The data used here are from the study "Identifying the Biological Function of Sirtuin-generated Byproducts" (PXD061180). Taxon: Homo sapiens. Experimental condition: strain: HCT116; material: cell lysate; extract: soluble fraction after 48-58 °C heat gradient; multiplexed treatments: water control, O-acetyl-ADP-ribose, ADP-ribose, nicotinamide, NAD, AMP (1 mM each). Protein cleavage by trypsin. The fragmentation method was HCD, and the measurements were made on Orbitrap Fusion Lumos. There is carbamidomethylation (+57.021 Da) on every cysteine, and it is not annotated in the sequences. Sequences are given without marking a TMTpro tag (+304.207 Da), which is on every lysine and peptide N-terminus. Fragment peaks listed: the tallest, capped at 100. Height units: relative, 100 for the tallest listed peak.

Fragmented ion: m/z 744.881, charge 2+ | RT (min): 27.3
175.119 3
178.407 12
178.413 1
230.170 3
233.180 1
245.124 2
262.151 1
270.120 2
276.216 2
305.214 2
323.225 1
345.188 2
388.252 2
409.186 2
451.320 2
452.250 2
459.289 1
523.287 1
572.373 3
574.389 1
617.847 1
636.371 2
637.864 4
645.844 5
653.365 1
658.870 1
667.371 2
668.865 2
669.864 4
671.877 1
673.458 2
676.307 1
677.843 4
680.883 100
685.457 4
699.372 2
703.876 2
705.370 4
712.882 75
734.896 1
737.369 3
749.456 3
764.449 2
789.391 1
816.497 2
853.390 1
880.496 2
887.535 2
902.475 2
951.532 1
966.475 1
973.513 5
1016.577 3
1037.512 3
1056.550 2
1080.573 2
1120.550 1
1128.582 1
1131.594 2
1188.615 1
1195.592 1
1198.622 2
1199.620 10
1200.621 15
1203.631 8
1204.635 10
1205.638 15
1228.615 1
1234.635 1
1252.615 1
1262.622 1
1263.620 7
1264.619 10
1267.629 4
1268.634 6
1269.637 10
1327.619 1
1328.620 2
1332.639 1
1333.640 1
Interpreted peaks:
| m/z | ion |
|---|---|
| 175.119 | y1+ +R |
| 262.151 | y2+ +S |
| 409.186 | y3+ +M[Oxidation] |
| 853.390 | y7+ |
| 966.475 | y8+ +L |
| 1037.512 | y9+ +A |
| 452.250 | b1+ +M[Oxidation] |
| 523.287 | b2+ +A |
| 636.371 | b3+ +L |
| 749.456 | b4+ +L |
| 880.496 | b5+ +M |
| 951.532 | b6+ +A |
| 1080.573 | b7+ +E |
| 245.124 | y2-NH3+ |
| 345.188 | y3-CH4SO+ |
| 676.307 | y6-CH4SO+ |
| 789.391 | y7-CH4SO+ |
| 902.475 | y8-CH4SO+ |
| 973.513 | y9-CH4SO+ |
| 459.289 | b2-CH4SO+ |
| 572.373 | b3-CH4SO+ |
| 685.457 | b4-CH4SO+ |
| 816.497 | b5-CH4SO+ |
| 887.535 | b6-CH4SO+ |
| 1016.577 | b7-CH4SO+ |
| 712.882 | precursor-CH4SO++ |
| 305.214 | intact tag |
Peptide matches: {"M[Oxidation]ALLMAEM[Oxidation]SR": "90%"}
PTMs: oxidation on M1 and oxidation on M8; Chemical formula: C55[13C]7H110N14[15N]2O19S3; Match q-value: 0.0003; Source protein: Vinculin (VCL, P18206); Position in protein: 994-1003; Species: Homo sapiens; Observed mass: 1487.747 Da; Order not fixed by the main ion series: none